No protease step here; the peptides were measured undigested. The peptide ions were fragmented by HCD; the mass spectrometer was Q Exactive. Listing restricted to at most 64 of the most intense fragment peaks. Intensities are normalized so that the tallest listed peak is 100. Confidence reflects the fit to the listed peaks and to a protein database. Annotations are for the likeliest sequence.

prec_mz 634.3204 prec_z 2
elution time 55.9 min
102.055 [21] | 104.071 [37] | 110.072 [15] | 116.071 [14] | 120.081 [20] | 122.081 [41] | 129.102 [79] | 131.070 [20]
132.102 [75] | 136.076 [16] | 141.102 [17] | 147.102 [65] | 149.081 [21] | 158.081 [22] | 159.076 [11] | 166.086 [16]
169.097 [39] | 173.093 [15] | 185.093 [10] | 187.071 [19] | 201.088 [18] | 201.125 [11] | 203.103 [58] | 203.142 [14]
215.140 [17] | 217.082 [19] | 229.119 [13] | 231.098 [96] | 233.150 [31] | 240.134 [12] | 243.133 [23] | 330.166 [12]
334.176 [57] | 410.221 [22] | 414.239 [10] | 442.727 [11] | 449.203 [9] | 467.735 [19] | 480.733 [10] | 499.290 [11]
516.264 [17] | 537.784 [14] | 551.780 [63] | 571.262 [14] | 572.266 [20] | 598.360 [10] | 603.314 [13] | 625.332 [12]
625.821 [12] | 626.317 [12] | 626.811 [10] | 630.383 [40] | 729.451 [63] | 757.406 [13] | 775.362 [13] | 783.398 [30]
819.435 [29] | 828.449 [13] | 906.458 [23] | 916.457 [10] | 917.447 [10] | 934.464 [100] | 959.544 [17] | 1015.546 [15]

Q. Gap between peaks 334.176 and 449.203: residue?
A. The difference is 115.027, which corresponds to aspartate (D), residue mass 115.027.

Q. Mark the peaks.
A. 166.086 [y1], 334.176 [y3], 449.203 [y4], 819.435 [b6], 410.221 [b6^2], 934.464 [b7], 467.735 [b7^2], 516.264 [b8^2], 551.780 [b9^2], 916.457 [b7-H2O], 102.055 [E immonium], 120.081 [F immonium], 136.076 [Y immonium]

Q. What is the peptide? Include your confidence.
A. REKYLEDPAF, 99%

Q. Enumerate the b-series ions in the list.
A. b6, b7, b8 and b9.